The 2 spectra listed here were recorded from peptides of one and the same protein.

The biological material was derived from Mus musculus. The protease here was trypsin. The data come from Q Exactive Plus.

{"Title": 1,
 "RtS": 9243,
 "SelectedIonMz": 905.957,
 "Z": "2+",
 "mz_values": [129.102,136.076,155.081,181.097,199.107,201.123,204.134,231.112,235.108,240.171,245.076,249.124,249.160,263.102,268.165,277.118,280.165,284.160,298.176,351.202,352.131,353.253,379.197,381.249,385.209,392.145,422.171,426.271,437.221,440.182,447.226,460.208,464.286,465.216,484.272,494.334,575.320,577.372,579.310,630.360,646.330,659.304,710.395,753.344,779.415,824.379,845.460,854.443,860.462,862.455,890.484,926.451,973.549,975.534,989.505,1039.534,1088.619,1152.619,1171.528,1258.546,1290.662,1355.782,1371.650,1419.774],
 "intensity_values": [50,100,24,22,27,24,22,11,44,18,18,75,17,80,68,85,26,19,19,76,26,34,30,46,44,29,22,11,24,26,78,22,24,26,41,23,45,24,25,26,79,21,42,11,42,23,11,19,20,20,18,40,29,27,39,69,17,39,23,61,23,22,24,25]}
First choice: FDEPGLILM[Oxidation]GFKPTVM (99%)
Peak identities:
mz,ion
235.11,a2
249.12,y2
263.10,b2
268.17,internal PGL
280.17,internal PTV-H2O
298.18,internal PTV
352.13,internal M[Oxidation]GF
381.25,internal PGLI
392.15,b3
426.27,internal KPTV
447.23,y4
465.22,internal LM[Oxidation]GF
494.33,internal PGLIL
575.32,y5
659.30,b6
710.40,y13++
779.42,y7
862.46,y8-CH4SO
926.45,y8
975.53,y9-CH4SO
1039.53,y9
1088.62,y10-CH4SO
1152.62,y10
1355.78,y13-CH4SO
1419.77,y13

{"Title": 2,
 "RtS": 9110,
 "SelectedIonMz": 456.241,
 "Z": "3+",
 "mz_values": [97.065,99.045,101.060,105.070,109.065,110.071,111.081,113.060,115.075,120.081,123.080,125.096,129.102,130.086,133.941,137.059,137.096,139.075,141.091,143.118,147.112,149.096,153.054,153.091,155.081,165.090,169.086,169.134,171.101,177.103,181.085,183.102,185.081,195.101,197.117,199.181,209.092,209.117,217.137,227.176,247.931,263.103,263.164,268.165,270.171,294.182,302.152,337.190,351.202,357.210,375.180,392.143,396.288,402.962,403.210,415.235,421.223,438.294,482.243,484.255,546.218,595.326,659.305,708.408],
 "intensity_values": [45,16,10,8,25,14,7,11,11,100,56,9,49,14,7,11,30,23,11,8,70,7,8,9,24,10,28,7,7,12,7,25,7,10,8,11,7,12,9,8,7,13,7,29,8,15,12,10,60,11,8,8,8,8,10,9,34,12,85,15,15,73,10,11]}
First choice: FDEPGLILMGFK (99%)
Peak identities:
mz,ion
120.08,imm F
129.10,y1-H2O
130.09,y1-NH3
147.11,y1
263.10,b2
268.17,internal PGL
294.18,y2
302.15,internal LMG
351.20,y3
392.14,b3
415.24,internal ILMG
482.24,y4
546.22,b5
595.33,y5
659.31,b6
708.41,y6

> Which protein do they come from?
X-ray repair cross-complementing protein 6 (Xrcc6, P23475).

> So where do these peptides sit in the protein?
FDEPGLILMGFK (338-349), FDEPGLILMGFKPTVM (338-353).

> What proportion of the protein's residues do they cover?
16 of 608 residues; coverage 3%.